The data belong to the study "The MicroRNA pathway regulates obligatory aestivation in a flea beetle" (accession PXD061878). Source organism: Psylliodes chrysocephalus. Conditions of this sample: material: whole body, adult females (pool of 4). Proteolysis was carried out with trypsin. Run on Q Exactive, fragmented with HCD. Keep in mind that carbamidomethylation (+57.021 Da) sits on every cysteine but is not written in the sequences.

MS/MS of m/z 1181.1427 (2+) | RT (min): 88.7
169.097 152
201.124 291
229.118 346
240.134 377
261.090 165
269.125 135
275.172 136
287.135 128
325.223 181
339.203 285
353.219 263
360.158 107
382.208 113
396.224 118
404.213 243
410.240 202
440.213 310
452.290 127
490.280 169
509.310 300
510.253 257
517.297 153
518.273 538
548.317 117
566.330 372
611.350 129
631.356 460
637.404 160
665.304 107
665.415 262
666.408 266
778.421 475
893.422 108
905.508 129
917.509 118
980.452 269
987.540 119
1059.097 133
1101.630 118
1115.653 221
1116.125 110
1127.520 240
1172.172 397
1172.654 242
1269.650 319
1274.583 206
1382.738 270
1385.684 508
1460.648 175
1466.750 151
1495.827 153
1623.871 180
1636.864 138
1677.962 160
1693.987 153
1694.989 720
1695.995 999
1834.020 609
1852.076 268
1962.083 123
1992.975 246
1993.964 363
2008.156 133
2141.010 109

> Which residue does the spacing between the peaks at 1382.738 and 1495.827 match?
Here the gap is 113.089, a match for leucine or isoleucine (L/I) with its residue mass of 113.084.

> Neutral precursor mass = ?
Mass (neutral) 2360.271 Da, computed as (m/z − 1.00728) × 2.

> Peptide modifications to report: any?
The answer is no.

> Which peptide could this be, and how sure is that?
1. QGTIGAPIQLLSNYFQLIEAGK: 99%

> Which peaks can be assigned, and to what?
269.125 (b3-H2O), 275.172 (y3), 287.135 (b3), 339.203 (internal PIQ), 382.208 (b4-H2O), 404.213 (y4), 410.240 (internal APIQ), 440.213 (b5-NH3), 452.290 (internal PIQL), 517.297 (y5), 905.508 (y8), 917.509 (y16++), 1269.650 (y11), 1382.738 (y12), 1495.827 (y13), 1623.871 (y14), 1834.020 (y16), 1962.083 (y18)

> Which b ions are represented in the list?
b3.